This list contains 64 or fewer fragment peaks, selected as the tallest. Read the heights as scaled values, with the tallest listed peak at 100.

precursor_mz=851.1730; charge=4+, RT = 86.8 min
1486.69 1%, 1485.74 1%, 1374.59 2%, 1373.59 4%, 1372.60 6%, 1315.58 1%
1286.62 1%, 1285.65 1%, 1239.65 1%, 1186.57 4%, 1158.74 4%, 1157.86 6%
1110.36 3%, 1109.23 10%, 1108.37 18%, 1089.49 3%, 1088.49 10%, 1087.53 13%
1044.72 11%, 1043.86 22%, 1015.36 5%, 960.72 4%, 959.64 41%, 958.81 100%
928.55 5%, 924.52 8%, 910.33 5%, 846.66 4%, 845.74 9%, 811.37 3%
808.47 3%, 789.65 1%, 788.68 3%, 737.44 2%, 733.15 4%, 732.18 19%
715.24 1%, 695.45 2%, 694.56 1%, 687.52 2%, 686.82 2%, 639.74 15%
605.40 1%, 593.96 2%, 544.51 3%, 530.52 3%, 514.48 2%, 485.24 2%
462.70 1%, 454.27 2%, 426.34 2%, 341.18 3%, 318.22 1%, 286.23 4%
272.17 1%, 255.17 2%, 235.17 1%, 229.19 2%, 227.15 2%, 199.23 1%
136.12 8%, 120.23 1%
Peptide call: FEAHPNDLYVEGLPEN[Deamidated]IPFRSPSWYGIPR
Conf.: 0.80
Assigned peaks:
| m/z | ion |
|---|---|
| 136.12 | imm Y |
| 544.51 | b9 2+ |
| 639.74 | y16 3+ |
| 732.18 | y12 2+ |
| 788.68 | y13 2+ |
| 811.37 | b7 |
| 845.74 | y14 2+ |
| 910.33 | y15 2+ |
| 924.52 | b8 |
| 958.81 | y16 2+ |
| 1015.36 | y17 2+ |
| 1043.86 | y18 2+ |
| 1087.53 | b9 |
| 1088.49 | b9 isotope |
| 1108.37 | y19 2+ |
| 1186.57 | b10 |
| 1372.60 | b12 |
| 1373.59 | b12 isotope |

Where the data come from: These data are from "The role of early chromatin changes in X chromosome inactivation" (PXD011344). Origin (species): Mus musculus. Sample details: strain: TX1072 female embryonic stem cell line or derived clone; material: embryonic stem cell nuclear extract; extract: anti-FLAG immunoprecipitation, on-bead digest. Digest: trypsin. The peptide ions were fragmented by HCD; the mass spectrometer was Orbitrap Fusion. Low-resolution MS/MS; allow 0.5 m/z on fragment masses.